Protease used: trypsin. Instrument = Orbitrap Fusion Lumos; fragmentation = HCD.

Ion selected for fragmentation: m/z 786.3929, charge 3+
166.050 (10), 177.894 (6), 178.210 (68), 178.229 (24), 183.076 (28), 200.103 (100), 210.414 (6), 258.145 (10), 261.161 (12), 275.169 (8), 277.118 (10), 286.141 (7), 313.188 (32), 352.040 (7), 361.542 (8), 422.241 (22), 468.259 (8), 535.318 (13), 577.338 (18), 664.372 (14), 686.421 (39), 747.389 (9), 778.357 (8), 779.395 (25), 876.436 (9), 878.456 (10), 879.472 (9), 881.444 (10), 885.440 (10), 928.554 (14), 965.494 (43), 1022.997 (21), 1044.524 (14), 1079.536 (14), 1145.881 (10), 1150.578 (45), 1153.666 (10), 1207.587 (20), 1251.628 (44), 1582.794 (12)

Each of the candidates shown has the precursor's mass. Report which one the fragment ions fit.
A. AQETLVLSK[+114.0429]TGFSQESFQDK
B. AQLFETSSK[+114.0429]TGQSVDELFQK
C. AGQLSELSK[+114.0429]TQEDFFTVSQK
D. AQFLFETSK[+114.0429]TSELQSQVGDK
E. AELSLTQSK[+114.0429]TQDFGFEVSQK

Answer: B (AQLFETSSK[+114.0429]TGQSVDELFQK). Matched b and y ions: 2 for A, 15 for B, 1 for C, 2 for D and 1 for E.

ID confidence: 99%
Fragment annotation: 183.076: b2-NH3; 200.103: b2; 258.145: y2-NH3; 261.161: internal LF; 275.169: y2; 277.118: internal FE; 313.188: b3; 422.241: y3; 535.318: y4; 664.372: y5; 747.389: y12 2+; 779.395: y6; 876.436: y15-NH3 2+; 878.456: y7; 965.494: y8; 1022.997: y17 2+; 1079.536: y18 2+; 1150.578: y10; 1207.587: b10; 1251.628: y11